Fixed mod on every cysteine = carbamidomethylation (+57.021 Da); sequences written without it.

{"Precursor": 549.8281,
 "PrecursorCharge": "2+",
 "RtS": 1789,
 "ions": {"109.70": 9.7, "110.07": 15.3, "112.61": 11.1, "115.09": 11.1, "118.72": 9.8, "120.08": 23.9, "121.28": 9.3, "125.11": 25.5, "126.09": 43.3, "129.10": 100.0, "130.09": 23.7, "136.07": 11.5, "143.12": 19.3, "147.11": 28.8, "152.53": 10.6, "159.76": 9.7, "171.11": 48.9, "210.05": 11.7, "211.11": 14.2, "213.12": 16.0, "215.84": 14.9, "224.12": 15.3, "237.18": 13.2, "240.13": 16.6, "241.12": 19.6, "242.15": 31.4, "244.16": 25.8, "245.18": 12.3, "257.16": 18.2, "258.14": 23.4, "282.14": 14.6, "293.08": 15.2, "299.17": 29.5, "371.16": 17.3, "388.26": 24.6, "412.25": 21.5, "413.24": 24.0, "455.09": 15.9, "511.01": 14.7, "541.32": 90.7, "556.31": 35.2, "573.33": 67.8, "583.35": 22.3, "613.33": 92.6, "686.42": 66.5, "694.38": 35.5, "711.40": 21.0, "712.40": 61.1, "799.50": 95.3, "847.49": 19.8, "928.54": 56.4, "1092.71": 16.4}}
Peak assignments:
y1+: 147.11
y3+: 388.26
y5+: 573.33
y6+: 686.42
y7+: 799.50
y8+: 928.54
b1+: 171.11
b3+: 413.24
b5+: 583.35
b6+: 711.40
y1-H2O+: 129.10
y1-NH3+: 130.09
y2-H2O+: 257.16
y2-NH3+: 258.14
y5-NH3+: 556.31
b2-H2O+: 282.14
b6-NH3+: 694.38
a1+: 143.12
precursor-NH3++: 541.32
int QL: 242.15
int IGQ: 299.17
int IIGQ: 412.25
Top hit: [+42.0106]-KEIIGQLQK
Probability: 90%
Other contenders: -
Formula: C49H87N13O15
Precursor mass error: -2.6 ppm
Matched intensity: 60%
Bond coverage: 7 of 8
Species: Flavobacterium johnsoniae
Neutral mass: 1097.642 Da
Residues the ladder does not order: L7-Q8

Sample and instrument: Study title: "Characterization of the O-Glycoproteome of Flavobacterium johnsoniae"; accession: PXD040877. The specimen is from Flavobacterium johnsoniae UW101. Conditions of this sample: strain: UW101; extract: SDS-PAGE gel bands, trypsin digest. The digesting enzyme was trypsin. The experiment used Orbitrap Fusion Lumos as its mass spectrometer.